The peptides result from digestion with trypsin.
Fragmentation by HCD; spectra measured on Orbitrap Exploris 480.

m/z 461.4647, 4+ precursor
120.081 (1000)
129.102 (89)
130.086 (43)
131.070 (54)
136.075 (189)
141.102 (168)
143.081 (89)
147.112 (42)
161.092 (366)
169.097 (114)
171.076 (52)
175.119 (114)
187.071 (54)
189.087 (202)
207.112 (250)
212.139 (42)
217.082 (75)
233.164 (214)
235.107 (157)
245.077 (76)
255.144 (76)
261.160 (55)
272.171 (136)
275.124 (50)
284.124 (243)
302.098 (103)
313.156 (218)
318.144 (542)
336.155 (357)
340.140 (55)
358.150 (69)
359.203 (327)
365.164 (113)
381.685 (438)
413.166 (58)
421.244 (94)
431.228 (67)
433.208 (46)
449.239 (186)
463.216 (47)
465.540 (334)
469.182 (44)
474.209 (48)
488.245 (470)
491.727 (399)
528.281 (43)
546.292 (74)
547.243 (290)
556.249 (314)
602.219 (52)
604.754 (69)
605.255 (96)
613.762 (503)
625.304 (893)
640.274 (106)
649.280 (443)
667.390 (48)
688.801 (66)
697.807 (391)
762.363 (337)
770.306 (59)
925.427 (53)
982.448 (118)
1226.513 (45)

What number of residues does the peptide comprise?
Residues: 16.

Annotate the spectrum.
120.081	imm F
136.075	imm Y
141.102	int(PA-CO)
161.092	a2
169.097	int(PA)
171.076	b2-H2O
175.119	y1
187.071	int(AD)
189.087	b2
207.112	int(SF-CO)
217.082	int(ES)
233.164	int(FL-CO)
235.107	int(SF)
245.077	int(DE)
255.144	y2-NH3
261.160	int(FL)
272.171	y2
275.124	int(HH)
284.124	int(PAD)
302.098	int(DEG)
313.156	y5^2+
318.144	b3-H2O
336.155	b3
358.150	int(GYH)
359.203	y3
381.685	y6^2+
413.166	int(PADE)
421.244	a4
431.228	b4-H2O
449.239	b4
463.216	y7^2+
465.540	y12^3+
488.245	y4
491.727	y8^2+
528.281	b5-H2O
546.292	b5
547.243	y9-H2O^2+
556.249	y9^2+
604.754	y10-H2O^2+
605.255	y10-H2O^2+ isotope
613.762	y10^2+
625.304	y5
640.274	y11-H2O^2+
649.280	y11^2+
688.801	y12-H2O^2+
697.807	y12^2+
762.363	y6
925.427	y7
982.448	y8
1226.513	y10

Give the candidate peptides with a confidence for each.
{"TSFLPADEGYHHESPR": 0.99}

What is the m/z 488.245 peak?
The ion y4 gives the peak at m/z 488.245; it corresponds to the last 4 residues (ESPR), charge 1+.

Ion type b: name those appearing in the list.
b2, b3, b4 and b5.

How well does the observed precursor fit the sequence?
By calculation the m/z is 461.4656, which means an error of -1.9 ppm.

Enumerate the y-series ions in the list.
y1, y2, y3, y4, y5, y6, y7, y8, y9, y10, y11 and y12.